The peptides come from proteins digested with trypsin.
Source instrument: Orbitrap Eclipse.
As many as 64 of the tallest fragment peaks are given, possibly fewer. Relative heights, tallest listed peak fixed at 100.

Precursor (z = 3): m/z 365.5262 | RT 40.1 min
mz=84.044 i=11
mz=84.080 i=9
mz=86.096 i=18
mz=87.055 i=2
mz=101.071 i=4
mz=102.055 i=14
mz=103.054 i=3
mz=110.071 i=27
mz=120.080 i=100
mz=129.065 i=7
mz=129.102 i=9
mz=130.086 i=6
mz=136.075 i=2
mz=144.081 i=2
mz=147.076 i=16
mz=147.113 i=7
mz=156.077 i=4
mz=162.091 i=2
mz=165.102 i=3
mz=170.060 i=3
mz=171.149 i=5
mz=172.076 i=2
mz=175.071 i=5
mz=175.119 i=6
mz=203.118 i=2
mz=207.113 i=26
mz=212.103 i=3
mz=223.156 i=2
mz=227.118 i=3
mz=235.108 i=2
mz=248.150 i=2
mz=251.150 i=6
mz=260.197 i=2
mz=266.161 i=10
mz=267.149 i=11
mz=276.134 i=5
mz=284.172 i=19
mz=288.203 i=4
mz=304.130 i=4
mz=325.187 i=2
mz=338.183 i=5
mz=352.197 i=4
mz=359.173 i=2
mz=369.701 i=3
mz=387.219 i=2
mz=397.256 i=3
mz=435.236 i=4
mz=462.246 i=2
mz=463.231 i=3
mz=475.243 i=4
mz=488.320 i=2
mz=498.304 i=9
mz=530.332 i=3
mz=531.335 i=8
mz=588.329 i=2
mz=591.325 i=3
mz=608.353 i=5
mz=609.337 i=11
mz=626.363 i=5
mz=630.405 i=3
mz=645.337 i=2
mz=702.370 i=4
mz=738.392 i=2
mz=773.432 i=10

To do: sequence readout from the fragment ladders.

The precursor ion at m/z 365.5262 carries charge 3+, so its neutral mass is 1093.557 Da.

For the y series, read from the C-terminus and start from water plus a proton (19.018):
y1 147.113: +128.095 = K
y2 284.172: +137.059 = H
y3 397.256: +113.084 = L/I
y4 498.304: +101.048 = T
y5 626.363: +128.059 = Q
y6 773.432: +147.069 = F
Remainder from the last y ion to MH+: 321.13 = an unread stretch

The steps fix [321.13]FQTLHK, where a mass stands for residues that they leave open. Mass does not tell L from I, so L stands for either.

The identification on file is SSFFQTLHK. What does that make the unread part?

321.13: SSF, 321.132 by calculation
The whole peptide comes to 1093.556 Da, against 1093.557 measured.

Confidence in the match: 0.99
Ion assignments:
120.080,Imm-F
110.071,Imm-H
207.113,int(SF-CO)
284.172,y2
86.096,Imm-L/I
147.076,a2
84.044,Imm-Q-NH3
609.337,y5-NH3
773.432,y6
266.161,y2-H2O
498.304,y4
129.102,y1-H2O
84.080,Imm-K-NH3
147.113,y1
130.086,y1-NH3
251.150,int(LH)
175.071,b2
608.353,y5-H2O
276.134,int(FQ)
626.363,y5
101.071,Imm-Q
352.197,int(TLH)
304.130,b3-H2O
397.256,y3
235.108,int(SF)
387.219,y6²⁺
223.156,int(LH-CO)